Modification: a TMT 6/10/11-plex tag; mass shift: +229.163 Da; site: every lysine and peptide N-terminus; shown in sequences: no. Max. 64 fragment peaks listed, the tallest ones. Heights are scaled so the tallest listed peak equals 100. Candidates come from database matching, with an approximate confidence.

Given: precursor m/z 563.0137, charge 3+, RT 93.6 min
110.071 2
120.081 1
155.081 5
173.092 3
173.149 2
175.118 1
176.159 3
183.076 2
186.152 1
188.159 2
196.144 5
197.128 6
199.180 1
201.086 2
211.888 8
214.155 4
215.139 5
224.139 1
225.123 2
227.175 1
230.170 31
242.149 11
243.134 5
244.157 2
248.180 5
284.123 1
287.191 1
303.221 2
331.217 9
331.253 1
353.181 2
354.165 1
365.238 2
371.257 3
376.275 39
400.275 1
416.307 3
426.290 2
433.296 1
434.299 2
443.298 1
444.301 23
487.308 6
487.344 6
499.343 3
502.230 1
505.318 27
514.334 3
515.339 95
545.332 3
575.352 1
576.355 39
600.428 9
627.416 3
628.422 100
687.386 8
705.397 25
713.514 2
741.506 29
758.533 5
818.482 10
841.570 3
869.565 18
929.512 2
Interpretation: TLAILQIEAEK
Probability: 0.99
Also possible: none
Modifications: only the fixed ones
Molecular formula: C71[13C]8H137N15[15N]2O22
Mass error: -8.3 ppm
Share of listed intensity explained: 87%
Cleavages seen: 10 of 10
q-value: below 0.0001
Neutral mass: 1686.019 Da
Fragment ions:
ion	m/z
internal EA-28	173.09
internal EA-18	183.08
internal IL-28	199.18
internal EA	201.09
internal LQ-28	214.16
internal IE-28	215.14
internal IE-18	225.12
internal IL	227.18
tag ion	230.17
internal LQ	242.15
internal IE	243.13
y2-18^2	244.16
a1	303.22
b1	331.22
y1	376.28
a2	416.31
b2-18	426.29
b2	444.30
y2-18	487.31
a3	487.34
y2	505.32
b3	515.34
y3	576.36
a4	600.43
b4	628.42
y4-18	687.39
y4	705.40
a5	713.51
b5	741.51
y5	818.48
a6	841.57
b6	869.57
y6-17	929.51

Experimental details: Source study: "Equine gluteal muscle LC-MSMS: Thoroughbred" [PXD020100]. Sample origin: Equus caballus. The study asks which muscle proteins and pathways underlie susceptibility to recurrent exertional rhabdomyolysis in Thoroughbred racehorses. Gluteus medius biopsies from race-trained mares taken after exercise were compared between healthy controls and RER-susceptible horses (between episodes) by TMT-labelled quantitative proteomics; dantrolene-treated susceptible horses were studied by RNA-seq. The single deposited run is a merged TMT11 multiplex containing all samples. Experimental condition: strain: Thoroughbred; material: gluteus medius muscle; mixed groups: 5 RER-susceptible and 5 control horses in one TMT11 multiplex. The proteins were cleaved with trypsin. Spectrometer: Q Exactive HF.